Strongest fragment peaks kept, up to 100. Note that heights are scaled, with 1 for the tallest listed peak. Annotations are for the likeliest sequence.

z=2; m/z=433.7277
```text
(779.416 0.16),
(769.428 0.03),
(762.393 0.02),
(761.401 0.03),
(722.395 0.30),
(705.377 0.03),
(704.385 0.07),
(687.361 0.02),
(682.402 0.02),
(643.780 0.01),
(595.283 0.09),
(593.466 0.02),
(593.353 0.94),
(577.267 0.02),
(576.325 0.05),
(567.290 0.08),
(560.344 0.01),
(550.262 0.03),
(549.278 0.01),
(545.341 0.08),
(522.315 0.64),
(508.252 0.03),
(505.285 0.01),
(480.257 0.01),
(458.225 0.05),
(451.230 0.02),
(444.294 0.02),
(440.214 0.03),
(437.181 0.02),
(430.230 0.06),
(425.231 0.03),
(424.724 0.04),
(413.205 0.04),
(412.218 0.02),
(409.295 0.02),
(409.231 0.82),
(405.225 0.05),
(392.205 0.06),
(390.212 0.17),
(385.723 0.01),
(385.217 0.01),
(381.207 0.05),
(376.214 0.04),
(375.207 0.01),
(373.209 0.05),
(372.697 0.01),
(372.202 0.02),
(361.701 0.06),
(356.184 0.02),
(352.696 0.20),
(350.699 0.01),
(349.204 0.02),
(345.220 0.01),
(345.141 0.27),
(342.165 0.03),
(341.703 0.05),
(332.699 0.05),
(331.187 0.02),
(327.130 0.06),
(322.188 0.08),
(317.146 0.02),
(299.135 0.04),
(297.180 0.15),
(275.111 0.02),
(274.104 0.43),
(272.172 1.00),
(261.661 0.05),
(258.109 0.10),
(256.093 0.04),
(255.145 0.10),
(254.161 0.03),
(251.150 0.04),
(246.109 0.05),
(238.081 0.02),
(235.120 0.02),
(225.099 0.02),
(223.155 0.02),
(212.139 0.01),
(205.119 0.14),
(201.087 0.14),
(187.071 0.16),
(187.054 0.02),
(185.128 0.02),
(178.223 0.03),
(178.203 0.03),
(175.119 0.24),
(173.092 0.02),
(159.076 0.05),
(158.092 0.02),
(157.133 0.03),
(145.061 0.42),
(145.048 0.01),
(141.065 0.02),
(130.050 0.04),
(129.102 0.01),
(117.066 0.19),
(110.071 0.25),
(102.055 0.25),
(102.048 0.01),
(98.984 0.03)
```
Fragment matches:
mz,ion
175.119,y1+ +R
272.172,y2+ +P
409.231,y3+ +H
522.315,y4+ +L
261.661,y4++
593.353,y5+ +A
297.180,y5++
722.395,y6+ +E
361.701,y6++
779.416,y7+ +G
390.212,y7++
145.061,b2+ +SG
274.104,b3+ +E
345.141,b4+ +A
458.225,b5+ +L
595.283,b6+ +H
158.092,y1-NH3+
254.161,y2-H2O+
255.145,y2-NH3+
392.205,y3-NH3+
505.285,y4-NH3+
576.325,y5-NH3+
704.385,y6-H2O+
352.696,y6-H2O++
761.401,y7-H2O+
762.393,y7-NH3+
381.207,y7-H2O++
256.093,b3-H2O+
327.130,b4-H2O+
440.214,b5-H2O+
117.066,a2+
246.109,a3+
317.146,a4+
430.230,a5+
567.290,a6+
424.724,p-H2O++
157.133,internal AL-CO
159.076,internal GE-CO
173.092,internal EA-CO
185.128,internal AL
187.071,internal GE
201.087,internal EA
223.155,internal LH-CO
235.120,internal HP
251.150,internal LH
258.109,internal GEA
322.188,internal ALH
451.230,internal EALH
102.055,immonium E
110.071,immonium H
ID: SGEALHPR
Estimated confidence: very strong
Modifications: none
Theoretical neutral mass: 865.4406 Da
Precursor mass error: +0.3 ppm
Share of listed intensity explained: 86%
Bond coverage: 7 of 7
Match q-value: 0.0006
Observed mass: 865.441 Da
Specificity: one end was not made by the enzyme

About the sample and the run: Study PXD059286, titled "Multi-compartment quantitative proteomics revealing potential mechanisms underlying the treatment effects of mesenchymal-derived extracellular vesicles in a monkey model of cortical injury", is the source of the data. Sample: Macaca mulatta. Sample conditions: material: depleted plasma; health: cortical injury of primary motor cortex; time: 14 days after injury (before second infusion). Proteins were digested with trypsin. Recorded with HCD fragmentation (instrument: Orbitrap Fusion Lumos).